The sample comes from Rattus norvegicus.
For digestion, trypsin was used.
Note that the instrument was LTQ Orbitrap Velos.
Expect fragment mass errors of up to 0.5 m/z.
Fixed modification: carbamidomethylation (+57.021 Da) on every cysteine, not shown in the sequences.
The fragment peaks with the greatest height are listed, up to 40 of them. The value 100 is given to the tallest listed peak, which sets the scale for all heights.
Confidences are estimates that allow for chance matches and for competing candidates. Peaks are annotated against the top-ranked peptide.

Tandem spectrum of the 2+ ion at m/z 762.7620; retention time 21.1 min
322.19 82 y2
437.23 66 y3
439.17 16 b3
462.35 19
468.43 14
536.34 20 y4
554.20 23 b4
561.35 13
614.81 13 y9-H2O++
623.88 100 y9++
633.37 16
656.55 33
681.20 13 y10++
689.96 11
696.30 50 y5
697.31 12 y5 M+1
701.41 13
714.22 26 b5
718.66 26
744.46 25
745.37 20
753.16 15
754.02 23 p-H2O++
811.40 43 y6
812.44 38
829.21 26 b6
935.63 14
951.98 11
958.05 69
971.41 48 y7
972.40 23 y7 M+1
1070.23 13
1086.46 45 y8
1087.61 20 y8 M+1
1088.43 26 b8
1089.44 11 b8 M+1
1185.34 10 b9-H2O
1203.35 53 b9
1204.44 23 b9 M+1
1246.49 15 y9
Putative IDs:
1) YDCDCDCVDFR (confident, 99%)
PTMs: only the fixed ones | Calculated mass: 1523.5116 Da | Mass error: -1.4 ppm | Order not shown by the fragments: F10-R11